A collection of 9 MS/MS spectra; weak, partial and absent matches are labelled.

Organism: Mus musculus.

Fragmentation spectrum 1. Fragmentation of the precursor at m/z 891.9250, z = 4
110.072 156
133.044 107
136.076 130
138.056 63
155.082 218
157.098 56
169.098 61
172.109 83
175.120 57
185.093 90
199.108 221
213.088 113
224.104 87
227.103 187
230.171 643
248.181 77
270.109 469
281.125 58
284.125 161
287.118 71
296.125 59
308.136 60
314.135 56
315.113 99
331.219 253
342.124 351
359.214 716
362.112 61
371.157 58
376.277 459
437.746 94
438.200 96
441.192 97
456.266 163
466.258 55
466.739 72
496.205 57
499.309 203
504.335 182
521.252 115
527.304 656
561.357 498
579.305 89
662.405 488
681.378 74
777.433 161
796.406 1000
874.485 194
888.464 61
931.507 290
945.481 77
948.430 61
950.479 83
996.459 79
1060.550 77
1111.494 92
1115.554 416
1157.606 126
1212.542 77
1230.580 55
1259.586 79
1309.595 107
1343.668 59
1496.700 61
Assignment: [+229.1629]-EPAPGDPGC[+57.0215]GPEELRPPS[+79.9663]PASPEGPDTGQK[+229.1629]
Conf.: 55%
Next best: [+229.1629]-EPAPGDPGC[+57.0215]GPEELRPPSPAS[+79.9663]PEGPDTGQK[+229.1629] - 45%
The peaks do not settle the modification site.
What each peak is under the best match:
133.04,imm. C(cam)
155.08,internal PG
157.10,internal SP-CO
169.10,internal PA
185.09,internal SP
199.11,internal PE-CO
213.09,internal DP
227.10,internal PE
230.17,cleaved tag
270.11,internal PGD
284.13,internal GPE
296.13,internal SPE-H2O
314.14,internal SPE
315.11,internal PGC[+57.0215]
331.22,a1
359.21,b1
362.11,internal PPS[+79.9663]
371.16,internal SPEG
376.28,y1
437.75,y6++
438.20,internal PAPGD
456.27,b2
466.26,y7++
496.21,internal PEGPD
499.31,a3
504.34,y2
527.30,b3
561.36,y3
579.31,y9++
662.41,y4
681.38,b5
777.43,y5
796.41,b6
874.49,y6
931.51,y7
950.48,b8
1060.55,y8
1157.61,y9

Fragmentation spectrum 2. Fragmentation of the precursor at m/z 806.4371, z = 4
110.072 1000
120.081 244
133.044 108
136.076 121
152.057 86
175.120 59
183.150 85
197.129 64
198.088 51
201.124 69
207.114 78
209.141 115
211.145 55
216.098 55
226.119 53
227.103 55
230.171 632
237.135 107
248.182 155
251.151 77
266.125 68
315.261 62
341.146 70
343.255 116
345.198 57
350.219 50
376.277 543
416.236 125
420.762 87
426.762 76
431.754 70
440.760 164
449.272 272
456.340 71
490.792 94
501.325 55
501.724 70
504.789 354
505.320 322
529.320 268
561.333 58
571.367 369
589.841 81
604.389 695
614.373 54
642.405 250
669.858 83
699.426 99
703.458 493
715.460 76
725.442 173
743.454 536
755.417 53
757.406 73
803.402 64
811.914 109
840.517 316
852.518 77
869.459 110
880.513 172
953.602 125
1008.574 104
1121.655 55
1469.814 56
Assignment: none found

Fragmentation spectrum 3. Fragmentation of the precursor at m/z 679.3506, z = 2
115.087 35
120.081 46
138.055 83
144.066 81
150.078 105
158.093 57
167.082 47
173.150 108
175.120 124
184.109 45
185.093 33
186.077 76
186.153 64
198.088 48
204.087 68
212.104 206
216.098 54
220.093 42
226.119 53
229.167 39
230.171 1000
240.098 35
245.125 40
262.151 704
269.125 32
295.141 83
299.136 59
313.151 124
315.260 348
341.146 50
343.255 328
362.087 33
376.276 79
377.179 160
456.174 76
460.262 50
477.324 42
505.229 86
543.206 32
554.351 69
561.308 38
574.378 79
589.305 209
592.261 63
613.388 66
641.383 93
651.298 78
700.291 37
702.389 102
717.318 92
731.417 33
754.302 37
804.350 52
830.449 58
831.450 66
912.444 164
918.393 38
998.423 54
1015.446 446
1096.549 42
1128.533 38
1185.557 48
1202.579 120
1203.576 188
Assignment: none found

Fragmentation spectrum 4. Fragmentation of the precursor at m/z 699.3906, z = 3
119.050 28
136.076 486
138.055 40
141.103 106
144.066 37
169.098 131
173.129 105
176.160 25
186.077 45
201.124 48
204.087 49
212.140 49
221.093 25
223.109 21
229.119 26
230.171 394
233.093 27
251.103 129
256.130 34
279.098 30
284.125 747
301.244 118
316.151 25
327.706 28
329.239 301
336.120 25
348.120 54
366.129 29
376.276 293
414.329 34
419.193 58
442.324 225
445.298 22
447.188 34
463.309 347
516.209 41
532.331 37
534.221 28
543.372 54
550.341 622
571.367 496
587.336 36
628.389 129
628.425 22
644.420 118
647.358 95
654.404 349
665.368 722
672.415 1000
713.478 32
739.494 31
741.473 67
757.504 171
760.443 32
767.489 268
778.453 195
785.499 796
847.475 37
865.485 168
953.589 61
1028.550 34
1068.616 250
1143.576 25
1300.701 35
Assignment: unidentified

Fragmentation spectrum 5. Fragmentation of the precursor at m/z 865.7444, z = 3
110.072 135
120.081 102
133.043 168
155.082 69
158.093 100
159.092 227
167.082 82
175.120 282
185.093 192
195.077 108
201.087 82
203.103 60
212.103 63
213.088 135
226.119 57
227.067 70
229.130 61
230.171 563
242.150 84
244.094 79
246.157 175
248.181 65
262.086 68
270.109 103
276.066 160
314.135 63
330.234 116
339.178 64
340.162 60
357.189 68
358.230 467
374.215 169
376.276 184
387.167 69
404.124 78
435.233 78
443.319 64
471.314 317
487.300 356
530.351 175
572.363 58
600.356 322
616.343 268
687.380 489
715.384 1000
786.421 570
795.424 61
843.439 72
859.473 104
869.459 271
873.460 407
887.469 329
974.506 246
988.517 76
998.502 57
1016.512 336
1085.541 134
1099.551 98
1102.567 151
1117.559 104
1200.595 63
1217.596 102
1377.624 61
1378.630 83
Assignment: [+229.1629]-QLEDATETTC[+57.0215]N[+0.9840]QTWAELQAR
Conf.: 90%
What each peak is:
133.04,imm. C(cam)
158.09,y1-NH3
159.09,imm. W
175.12,y1
185.09,internal TT-H2O
201.09,internal AE
203.10,internal TT
229.13,y2-NH3
230.17,cleaved tag
242.15,internal LQ
244.09,internal N[+0.9840]Q
246.16,y2
262.09,internal TC[+57.0215]
276.07,internal C[+57.0215]N[+0.9840]
330.23,a1
357.19,y3-NH3
358.23,b1
374.22,y3
387.17,internal WAE
404.12,internal C[+57.0215]N[+0.9840]Q
443.32,a2
471.31,b2
487.30,y4
572.36,a3
600.36,b3
616.34,y5
687.38,y6
715.38,b4
786.42,b5
859.47,a6
869.46,b6-H2O
873.46,y7
887.47,b6
974.51,y8
988.52,a7
998.50,b7-H2O
1016.51,b7
1085.54,y9-NH3
1099.55,b8-H2O
1102.57,y9
1117.56,b8
1200.60,b9-H2O
1217.60,y10
1377.62,y11
1378.63,b10

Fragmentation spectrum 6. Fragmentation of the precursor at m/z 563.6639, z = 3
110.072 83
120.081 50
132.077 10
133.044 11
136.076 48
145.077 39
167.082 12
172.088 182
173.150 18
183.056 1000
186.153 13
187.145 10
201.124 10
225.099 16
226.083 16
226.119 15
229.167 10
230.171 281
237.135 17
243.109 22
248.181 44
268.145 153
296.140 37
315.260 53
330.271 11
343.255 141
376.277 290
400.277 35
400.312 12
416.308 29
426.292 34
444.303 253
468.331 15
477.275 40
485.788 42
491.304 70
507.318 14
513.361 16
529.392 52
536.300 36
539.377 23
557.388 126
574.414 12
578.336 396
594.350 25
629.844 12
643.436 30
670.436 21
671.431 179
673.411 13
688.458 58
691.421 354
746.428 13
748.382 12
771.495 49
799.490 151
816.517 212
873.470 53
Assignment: not identified

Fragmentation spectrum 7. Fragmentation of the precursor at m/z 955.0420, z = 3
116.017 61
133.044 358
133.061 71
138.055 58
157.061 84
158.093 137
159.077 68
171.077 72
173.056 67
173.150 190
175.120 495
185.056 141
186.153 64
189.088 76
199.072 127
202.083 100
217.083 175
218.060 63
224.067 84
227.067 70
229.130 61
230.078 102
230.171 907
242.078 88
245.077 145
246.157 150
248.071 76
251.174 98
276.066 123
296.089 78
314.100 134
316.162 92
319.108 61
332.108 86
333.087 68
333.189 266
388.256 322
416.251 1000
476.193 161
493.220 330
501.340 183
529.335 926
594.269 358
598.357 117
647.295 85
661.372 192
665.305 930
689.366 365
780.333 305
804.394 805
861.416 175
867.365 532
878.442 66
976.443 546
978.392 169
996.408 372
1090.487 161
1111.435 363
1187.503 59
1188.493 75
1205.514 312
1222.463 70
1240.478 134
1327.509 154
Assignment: [+229.1629]-WLC[+57.0215]DGDNDC[+57.0215]GNSEDESN[+0.9840]ATC[+57.0215]SAR
Conf.: 99%
What each peak is:
133.04,imm. C(cam)
158.09,y1-NH3
159.08,internal SA
173.06,internal DG
175.12,y1
189.09,internal SE-CO
199.07,internal SE-H2O
202.08,internal NS
217.08,internal SE
218.06,internal C[+57.0215]G
227.07,internal ED-H2O
229.13,y2-NH3
230.08,internal DN
230.17,cleaved tag
245.08,internal ED
246.16,y2
248.07,internal C[+57.0215]S
276.07,internal C[+57.0215]D
316.16,y3-NH3
319.11,internal C[+57.0215]SA
332.11,internal C[+57.0215]GN
333.09,internal C[+57.0215]DG
333.19,y3
388.26,a1
416.25,b1
476.19,y4-NH3
493.22,y4
501.34,a2
529.34,b2
594.27,y5
647.30,y6-H2O
661.37,a3
665.31,y6
689.37,b3
780.33,y7
804.39,b4
861.42,b5
867.37,y8
976.44,b6
978.39,y9-H2O
996.41,y9
1090.49,b7
1111.44,y10
1187.50,b8-H2O
1188.49,b8-NH3
1205.51,b8
1222.46,y11-H2O
1240.48,y11
1327.51,y12

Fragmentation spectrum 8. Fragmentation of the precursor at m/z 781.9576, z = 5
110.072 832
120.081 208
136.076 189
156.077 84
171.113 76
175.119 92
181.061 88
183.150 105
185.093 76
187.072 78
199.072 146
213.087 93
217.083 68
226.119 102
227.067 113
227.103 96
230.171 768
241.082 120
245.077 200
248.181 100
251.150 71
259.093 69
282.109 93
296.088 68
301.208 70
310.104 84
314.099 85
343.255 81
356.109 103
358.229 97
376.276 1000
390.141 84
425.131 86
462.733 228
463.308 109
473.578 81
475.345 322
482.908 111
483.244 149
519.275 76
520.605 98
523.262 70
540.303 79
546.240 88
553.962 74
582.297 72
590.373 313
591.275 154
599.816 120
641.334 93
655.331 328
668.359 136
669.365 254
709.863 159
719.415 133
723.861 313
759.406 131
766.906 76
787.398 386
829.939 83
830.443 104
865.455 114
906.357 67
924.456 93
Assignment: unassigned

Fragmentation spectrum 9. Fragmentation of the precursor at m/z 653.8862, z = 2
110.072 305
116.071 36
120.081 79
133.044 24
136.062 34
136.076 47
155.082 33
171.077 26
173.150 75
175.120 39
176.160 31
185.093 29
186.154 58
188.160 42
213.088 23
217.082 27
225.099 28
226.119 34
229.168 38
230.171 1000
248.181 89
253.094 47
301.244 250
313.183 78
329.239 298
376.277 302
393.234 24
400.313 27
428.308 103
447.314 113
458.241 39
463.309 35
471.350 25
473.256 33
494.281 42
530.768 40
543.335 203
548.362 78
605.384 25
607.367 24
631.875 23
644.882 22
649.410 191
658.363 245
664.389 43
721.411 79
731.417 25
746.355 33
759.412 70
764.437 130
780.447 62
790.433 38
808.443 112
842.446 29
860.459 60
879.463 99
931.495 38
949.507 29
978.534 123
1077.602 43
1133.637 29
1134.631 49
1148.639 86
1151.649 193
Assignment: [+229.1629]-VVDN[+0.9840]TTAK[+229.1629]
Conf.: 99%
What each peak is:
217.08,internal N[+0.9840]T
230.17,cleaved tag
301.24,a1
329.24,b1
376.28,y1
400.31,a2
428.31,b2
447.31,y2
543.34,b3
548.36,y3
644.88,prec-H2O++
649.41,y4
658.36,b4
731.42,a5
759.41,b5
764.44,y5
842.45,b6-H2O
860.46,b6
879.46,y6
931.50,b7
978.53,y7